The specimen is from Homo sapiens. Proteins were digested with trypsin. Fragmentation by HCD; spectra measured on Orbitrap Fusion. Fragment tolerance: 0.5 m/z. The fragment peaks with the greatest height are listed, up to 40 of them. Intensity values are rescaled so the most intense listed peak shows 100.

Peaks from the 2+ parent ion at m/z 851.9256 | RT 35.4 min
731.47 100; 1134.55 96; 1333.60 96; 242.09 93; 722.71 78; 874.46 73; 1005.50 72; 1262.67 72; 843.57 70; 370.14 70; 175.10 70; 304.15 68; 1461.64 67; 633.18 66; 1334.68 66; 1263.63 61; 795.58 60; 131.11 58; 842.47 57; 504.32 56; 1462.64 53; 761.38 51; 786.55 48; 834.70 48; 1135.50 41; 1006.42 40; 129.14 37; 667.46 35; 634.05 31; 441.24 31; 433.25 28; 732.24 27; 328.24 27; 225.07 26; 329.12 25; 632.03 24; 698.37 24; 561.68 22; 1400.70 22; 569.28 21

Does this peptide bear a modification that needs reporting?
None.

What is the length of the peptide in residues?
Its length is 14 residues.

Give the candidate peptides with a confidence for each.
LQQAQEMLKEAEER
Estimated confidence: secure, 99%

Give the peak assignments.
y(1) (175.10); b(2)-NH3 (225.07); b(2) (242.09); y(2) (304.15); b(3) (370.14); y(3) (433.25); b(4) (441.24); y(4) (504.32); b(5) (569.28); y(10)(2+) (632.03); y(5) (633.18); y(5)+i (634.05); y(11)(2+) (667.46); b(6) (698.37); y(12)(2+) (731.47); y(6) (761.38); y(13)(2+) (795.58); y(7) (874.46); y(8) (1005.50); y(8)+i (1006.42); y(9) (1134.55); y(9)+i (1135.50); y(10) (1262.67); y(10)+i (1263.63); y(11) (1333.60); y(11)+i (1334.68); y(12) (1461.64); y(12)+i (1462.64)

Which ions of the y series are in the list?
y1, y2, y3, y4, y5, y6, y7, y8, y9, y10, y11, y12 and y13.

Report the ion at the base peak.
The signal at m/z 731.47 is annotated y(12)(2+): the last 12 residues (QAQEMLKEAEER), charge 2+.